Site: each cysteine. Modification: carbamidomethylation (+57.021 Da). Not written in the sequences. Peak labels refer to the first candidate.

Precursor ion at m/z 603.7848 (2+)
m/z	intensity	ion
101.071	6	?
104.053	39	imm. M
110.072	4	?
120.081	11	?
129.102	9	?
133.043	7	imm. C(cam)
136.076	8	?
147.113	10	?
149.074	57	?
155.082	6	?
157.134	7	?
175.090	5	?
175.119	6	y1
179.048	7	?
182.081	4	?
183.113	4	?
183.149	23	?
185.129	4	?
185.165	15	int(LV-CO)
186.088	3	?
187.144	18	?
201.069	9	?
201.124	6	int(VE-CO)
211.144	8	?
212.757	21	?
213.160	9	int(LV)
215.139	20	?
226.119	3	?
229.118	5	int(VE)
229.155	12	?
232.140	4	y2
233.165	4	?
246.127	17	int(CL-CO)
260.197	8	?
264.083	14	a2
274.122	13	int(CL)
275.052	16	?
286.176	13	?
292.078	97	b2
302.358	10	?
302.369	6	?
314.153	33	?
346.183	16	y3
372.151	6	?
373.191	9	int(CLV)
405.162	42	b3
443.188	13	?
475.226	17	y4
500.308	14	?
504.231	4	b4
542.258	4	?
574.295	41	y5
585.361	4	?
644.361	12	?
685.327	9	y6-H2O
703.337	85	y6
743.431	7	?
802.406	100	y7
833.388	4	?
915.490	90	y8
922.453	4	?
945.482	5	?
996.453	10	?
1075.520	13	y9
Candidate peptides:
#1 MCLVEVENGR (99%)
Chemical formula: C48H83N15O17S2; Share of listed intensity explained: 61%; Bond coverage: 9 of 9; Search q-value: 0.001; Neutral mass: 1205.555 Da

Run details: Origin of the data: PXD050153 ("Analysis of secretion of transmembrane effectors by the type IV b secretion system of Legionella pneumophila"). Species of origin: Legionella pneumophila. Protease for the digest: trypsin. Note that the data were acquired on Q Exactive with HCD fragmentation.